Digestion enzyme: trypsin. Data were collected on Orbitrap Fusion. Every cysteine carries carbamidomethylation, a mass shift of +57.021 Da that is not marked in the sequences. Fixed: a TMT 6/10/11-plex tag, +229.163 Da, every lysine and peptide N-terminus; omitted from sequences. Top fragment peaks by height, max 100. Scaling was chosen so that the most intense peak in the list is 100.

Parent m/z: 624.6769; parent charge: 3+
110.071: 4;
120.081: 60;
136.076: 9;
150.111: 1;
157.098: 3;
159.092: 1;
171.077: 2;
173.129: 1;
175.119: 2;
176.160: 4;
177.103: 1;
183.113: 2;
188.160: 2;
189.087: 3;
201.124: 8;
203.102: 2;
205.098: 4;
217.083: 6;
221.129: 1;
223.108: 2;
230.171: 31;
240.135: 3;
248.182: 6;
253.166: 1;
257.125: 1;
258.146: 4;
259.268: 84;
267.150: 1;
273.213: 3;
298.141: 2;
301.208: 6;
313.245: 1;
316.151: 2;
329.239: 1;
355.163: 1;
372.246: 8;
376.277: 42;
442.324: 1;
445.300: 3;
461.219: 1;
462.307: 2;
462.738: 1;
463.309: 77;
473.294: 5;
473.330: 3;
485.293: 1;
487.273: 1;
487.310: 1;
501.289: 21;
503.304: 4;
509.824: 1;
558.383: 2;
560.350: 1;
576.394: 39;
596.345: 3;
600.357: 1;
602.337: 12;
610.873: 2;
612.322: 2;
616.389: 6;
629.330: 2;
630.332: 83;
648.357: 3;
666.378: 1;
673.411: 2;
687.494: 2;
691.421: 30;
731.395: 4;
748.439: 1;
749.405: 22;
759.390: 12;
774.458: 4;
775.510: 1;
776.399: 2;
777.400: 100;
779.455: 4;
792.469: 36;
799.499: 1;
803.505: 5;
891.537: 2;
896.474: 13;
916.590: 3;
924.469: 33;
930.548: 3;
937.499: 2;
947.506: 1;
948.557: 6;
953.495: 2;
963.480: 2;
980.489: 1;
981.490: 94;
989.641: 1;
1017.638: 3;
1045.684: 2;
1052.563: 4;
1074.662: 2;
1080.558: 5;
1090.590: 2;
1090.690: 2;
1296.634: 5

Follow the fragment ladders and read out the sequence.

The precursor ion at m/z 624.6769 carries charge 3+, so its neutral mass is 1871.009 Da.

With water plus a proton (19.018) as the starting point, the y ladder from the C-terminus reads:
y1 376.277: +357.259 = K(+229.16)
y2 463.309: +87.032 = S
y3 576.394: +113.085 = L/I
y4 691.421: +115.027 = D
y5 792.469: +101.048 = T
y6 891.537: +99.068 = V
y7 948.557: +57.020 = G
Difference between MH+ and the last y ion: 923.46 = an unread stretch

b series read N-terminus first; origin at a proton (1.007):
b1 301.208: +300.201 = A with the terminal +229.16
b2 372.246: +71.038 = A
b3 501.289: +129.043 = E
b4 630.332: +129.043 = E
b5 777.400: +147.068 = F
b6 924.469: +147.069 = F
b7 981.490: +57.021 = G
b8 1080.558: +99.068 = V
b10 1296.634: +216.076 = a gap consistent with D + T, or E + S
Mass difference, last b ion to MH+ minus H2O: 557.37 = an unread stretch

Spectrum assigned to AAEEFFGVTDLSK (calc. 1871.008 Da). The mass differences alone cannot distinguish L from I.

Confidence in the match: very strong
Identified fragments:
777.40,b5
981.49,b7
630.33,b4
463.31,y2
120.08,immonium F
376.28,y1
576.39,y3
792.47,y5
924.47,b6
230.17,cleaved tag
691.42,y4
749.41,a5
501.29,b3
896.47,a6
759.39,b5-H2O
602.34,a4
372.25,b2
201.12,int. VT
301.21,b1
217.08,int. TD
948.56,y7
1080.56,b8
1296.63,b10
473.29,a3
1052.56,a8
774.46,y5-H2O
258.15,int. GVT
205.10,int. FG
157.10,int. GV
273.21,a1
445.30,y2-H2O
240.14,int. GVT-H2O
189.09,int. TD-CO
930.55,y7-H2O
953.50,a7
558.38,y3-H2O
891.54,y6
673.41,y4-H2O
612.32,b4-H2O
963.48,b7-H2O
298.14,int. VTD-H2O
316.15,int. VTD
183.11,int. VT-H2O
173.13,int. VT-CO
177.10,int. FG-CO